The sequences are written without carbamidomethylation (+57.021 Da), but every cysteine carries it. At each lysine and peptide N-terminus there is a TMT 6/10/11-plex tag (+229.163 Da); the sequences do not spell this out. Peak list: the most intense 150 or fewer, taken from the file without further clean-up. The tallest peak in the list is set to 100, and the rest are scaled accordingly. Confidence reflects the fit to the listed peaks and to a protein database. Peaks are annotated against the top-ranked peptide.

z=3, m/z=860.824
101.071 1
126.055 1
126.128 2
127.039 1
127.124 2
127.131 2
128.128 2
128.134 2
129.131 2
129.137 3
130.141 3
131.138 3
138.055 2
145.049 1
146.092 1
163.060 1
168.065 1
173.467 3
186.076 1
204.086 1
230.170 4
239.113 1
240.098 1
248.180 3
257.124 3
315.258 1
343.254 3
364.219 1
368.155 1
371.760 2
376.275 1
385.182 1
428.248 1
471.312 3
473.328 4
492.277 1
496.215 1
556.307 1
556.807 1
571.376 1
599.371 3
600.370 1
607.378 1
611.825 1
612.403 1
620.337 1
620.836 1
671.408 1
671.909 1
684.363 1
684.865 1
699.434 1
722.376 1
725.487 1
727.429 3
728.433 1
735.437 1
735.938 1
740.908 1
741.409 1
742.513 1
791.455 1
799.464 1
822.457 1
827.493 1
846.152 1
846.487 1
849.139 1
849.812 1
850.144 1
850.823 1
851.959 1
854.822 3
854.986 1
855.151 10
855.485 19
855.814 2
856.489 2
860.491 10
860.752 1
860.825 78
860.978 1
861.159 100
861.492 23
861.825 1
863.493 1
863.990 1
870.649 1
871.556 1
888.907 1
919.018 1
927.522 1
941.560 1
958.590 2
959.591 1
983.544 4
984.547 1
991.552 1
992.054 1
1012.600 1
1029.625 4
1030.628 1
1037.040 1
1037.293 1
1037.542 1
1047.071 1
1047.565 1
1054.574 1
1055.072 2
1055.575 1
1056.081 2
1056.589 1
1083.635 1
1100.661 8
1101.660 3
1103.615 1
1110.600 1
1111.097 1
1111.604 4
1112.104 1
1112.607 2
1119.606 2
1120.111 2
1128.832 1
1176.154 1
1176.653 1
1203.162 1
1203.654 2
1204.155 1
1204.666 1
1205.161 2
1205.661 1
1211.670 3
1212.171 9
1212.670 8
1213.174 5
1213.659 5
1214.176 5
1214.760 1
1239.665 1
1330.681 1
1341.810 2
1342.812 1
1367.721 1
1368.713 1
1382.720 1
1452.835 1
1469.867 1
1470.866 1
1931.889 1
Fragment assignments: [(376.275, "y1 +K"), (473.328, "y2 +P"), (742.513, "y4 +LR"), (371.760, "y4^2"), (871.556, "y5 +E"), (958.590, "y6 +S"), (1029.625, "y7 +A"), (1100.661, "y8 +A"), (607.378, "y9^2 +I"), (1341.810, "y10 +Q"), (671.408, "y10^2"), (1469.867, "y11 +Q"), (735.437, "y11^2"), (799.464, "y12^2 +Q"), (863.493, "y13^2 +Q"), (927.522, "y14^2 +Q"), (991.552, "y15^2 +Q"), (1119.606, "y17^2 +QQ"), (343.254, "b1 +L"), (471.312, "b2 +Q"), (599.371, "b3 +Q"), (727.429, "b4 +Q"), (855.485, "b5 +Q"), (983.544, "b6 +Q"), (1111.604, "b7 +Q"), (1239.665, "b8 +Q"), (1367.721, "b9 +Q"), (1054.574, "b16^2"), (612.403, "y3-NH3"), (725.487, "y4-NH3"), (941.560, "y6-NH3"), (1012.600, "y7-NH3"), (1083.635, "y8-NH3"), (1452.835, "y11-NH3"), (854.986, "y13-NH3^2"), (1047.071, "y16-NH3^2"), (1110.600, "y17-H2O^2"), (1111.097, "y17-NH3^2"), (315.258, "a1"), (571.376, "a3"), (699.434, "a4"), (827.493, "a5"), (1211.670, "a8"), (854.822, "precursor-H2O^3"), (855.151, "precursor-NH3^3"), (860.825, "precursor^3"), (257.124, "int. QQ"), (385.182, "int. QQQ"), (101.071, "immonium Q"), (230.170, "tag ion"), (126.128, "tag reporter"), (127.124, "tag reporter"), (127.131, "tag reporter"), (128.128, "tag reporter"), (128.134, "tag reporter"), (129.131, "tag reporter"), (129.137, "tag reporter"), (130.141, "tag reporter"), (131.138, "tag reporter"), (600.370, "b3 M+1"), (671.909, "y10^2 M+1"), (728.433, "b4 M+1"), (735.938, "y11^2 M+1"), (856.489, "b5 M+1"), (861.159, "precursor^3 M+1"), (861.492, "precursor^3 M+2"), (861.825, "precursor^3 M+3"), (863.990, "y13^2 M+1"), (959.591, "y6 M+1"), (984.547, "b6 M+1"), (992.054, "y15^2 M+1"), (1030.628, "y7 M+1"), (1047.565, "y16-NH3^2 M+1"), (1055.072, "b16^2 M+1"), (1055.575, "b16^2 M+2"), (1056.081, "b16^2 M+3"), (1101.660, "y8 M+1"), (1112.607, "b7 M+1"), (1120.111, "y17^2 M+1"), (1342.812, "y10 M+1"), (1470.866, "y11 M+1")]
Best hit: LQQQQQQQQIAASELRPK
ID confidence: secure, 99%
Modified residues: only the fixed ones
Chemical formula: C105[13C]8H192N32[15N]2O34
Calculated monoisotopic mass: 2579.4549 Da
Share of listed intensity explained: 77%
Protein match: GPI-anchored cell surface glycoprotein (CTHT_0026630, G0S6L4)
Organism: Chaetomium thermophilum
Neutral mass: 2579.450 Da
Order not shown by the fragments: L15-R16

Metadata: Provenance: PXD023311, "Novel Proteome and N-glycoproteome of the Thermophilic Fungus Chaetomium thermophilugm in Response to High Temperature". organism=Thermochaetoides thermophila. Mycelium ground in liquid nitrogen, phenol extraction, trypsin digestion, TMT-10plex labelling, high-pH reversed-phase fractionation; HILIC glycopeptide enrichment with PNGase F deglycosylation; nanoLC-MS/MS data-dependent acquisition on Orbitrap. Sample conditions: strain: CGMCC 3.17990; material: mycelium; medium: CCM medium; time: 3 days growth; temperature: 30, 50 and 55 °C mixed in one TMT set; fraction: 15. Proteins were digested with trypsin. Fragment spectra were generated by HCD and measured on Q Exactive Plus.